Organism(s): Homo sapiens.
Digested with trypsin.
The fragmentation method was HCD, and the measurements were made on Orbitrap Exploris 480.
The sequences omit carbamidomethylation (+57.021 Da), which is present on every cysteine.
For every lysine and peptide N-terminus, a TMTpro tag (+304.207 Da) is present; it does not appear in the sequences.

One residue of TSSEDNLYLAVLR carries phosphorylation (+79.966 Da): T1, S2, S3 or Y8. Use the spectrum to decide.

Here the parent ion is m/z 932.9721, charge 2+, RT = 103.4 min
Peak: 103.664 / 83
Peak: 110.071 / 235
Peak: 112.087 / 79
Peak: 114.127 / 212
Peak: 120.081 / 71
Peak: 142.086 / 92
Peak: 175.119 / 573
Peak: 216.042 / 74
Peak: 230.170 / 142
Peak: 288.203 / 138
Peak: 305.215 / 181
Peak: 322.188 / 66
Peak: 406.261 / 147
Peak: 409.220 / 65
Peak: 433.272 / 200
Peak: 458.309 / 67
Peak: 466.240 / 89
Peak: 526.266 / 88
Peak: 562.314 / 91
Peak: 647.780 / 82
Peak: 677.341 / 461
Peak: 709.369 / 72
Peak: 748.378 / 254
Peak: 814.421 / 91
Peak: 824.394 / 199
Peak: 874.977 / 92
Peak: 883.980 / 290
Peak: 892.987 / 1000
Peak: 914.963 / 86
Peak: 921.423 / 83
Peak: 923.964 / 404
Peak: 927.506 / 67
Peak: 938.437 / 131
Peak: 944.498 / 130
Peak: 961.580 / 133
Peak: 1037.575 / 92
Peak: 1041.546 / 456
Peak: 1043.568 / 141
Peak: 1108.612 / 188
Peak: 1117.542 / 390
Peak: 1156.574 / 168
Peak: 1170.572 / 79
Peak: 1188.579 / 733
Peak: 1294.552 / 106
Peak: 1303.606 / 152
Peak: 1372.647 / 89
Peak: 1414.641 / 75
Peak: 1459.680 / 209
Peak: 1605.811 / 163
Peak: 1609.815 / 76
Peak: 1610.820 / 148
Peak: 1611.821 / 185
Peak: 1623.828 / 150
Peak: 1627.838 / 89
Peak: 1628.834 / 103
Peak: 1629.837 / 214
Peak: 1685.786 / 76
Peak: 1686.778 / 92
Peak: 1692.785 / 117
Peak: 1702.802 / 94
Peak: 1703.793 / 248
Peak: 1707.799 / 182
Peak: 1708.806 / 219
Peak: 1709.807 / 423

TSSEDNLY[Phospho]LAVLR, modified at Y8. A fit to b5 at 824.394, y8 at 1041.546 and y9 at 1156.574 is obtained with Y8 and not with S3. Putting the modification on Y8 matches b5 at 824.394, y8 at 1041.546 and y9 at 1156.574; putting it on S2 does not. Localization to Y8 is in line with b5 at 824.394, y8 at 1041.546 and y12 at 1459.680; localization to T1 is not.

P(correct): 99%
Peaks accounted for: 112.087 immonium R-NH3, 175.119 y1, 216.042 immonium Y(ph), 288.203 y2, 305.215 tag ion, 406.261 b1, 458.309 y4, 562.314 b3-H2O, 709.369 b4, 814.421 y6, 824.394 b5, 883.980 precursor-H3PO4++, 923.964 precursor-H2O++, 927.506 y7, 938.437 b6, 1041.546 y8, 1156.574 y9, 1294.552 b8, 1372.647 y11, 1459.680 y12